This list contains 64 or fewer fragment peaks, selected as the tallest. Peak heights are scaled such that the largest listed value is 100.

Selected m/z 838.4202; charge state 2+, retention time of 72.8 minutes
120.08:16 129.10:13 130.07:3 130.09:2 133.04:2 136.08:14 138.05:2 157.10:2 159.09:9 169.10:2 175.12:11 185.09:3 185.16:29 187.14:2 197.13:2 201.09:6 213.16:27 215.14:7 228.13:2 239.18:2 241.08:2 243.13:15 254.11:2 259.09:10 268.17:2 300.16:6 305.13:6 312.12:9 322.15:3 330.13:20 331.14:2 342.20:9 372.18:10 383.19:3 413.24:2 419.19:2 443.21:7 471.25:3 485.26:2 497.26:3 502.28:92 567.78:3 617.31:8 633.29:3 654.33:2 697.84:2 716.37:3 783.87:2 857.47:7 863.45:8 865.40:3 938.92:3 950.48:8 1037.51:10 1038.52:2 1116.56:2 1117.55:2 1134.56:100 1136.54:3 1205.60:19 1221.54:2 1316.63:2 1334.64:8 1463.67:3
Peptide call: VLEEAPSSFVDPVMR
How sure: 0.99
PTMs: none | Precursor mass error: -1.7 ppm | Matched intensity: 80% | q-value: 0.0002 | Observed mass: 1674.826 Da | Order not fixed by the main ion series: V1-L2, P12-M14
Fragment annotation: {"120.08": "imm. F", "157.10": "internal-PS-CO", "169.10": "internal-AP", "175.12": "y1", "185.09": "internal-PS", "185.16": "a2", "197.13": "internal-PV", "201.09": "internal-EA", "213.16": "b2", "215.14": "internal-LE-CO", "241.08": "internal-EE-H2O", "243.13": "internal-LE", "259.09": "internal-EE", "312.12": "internal-EEA-H2O", "330.13": "internal-EEA", "342.20": "b3", "372.18": "internal-LEE", "419.19": "internal-PSSF", "443.21": "internal-LEEA", "471.25": "b4", "485.26": "y4-NH3", "502.28": "y4", "567.78": "y10²⁺", "617.31": "y5", "633.29": "internal-PSSFVD", "716.37": "y6", "863.45": "y7", "950.48": "y8", "1037.51": "y9", "1134.56": "y10", "1205.60": "y11", "1316.63": "y12-H2O", "1334.64": "y12"}

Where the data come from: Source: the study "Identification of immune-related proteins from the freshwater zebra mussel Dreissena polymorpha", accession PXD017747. The biological source of the sample is Dreissena polymorpha. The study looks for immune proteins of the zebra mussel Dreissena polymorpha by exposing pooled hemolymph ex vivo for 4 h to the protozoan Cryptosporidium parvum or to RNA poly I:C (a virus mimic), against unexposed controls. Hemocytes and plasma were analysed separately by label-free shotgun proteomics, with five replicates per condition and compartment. Digestion was done with trypsin. The instrument was Q Exactive HF.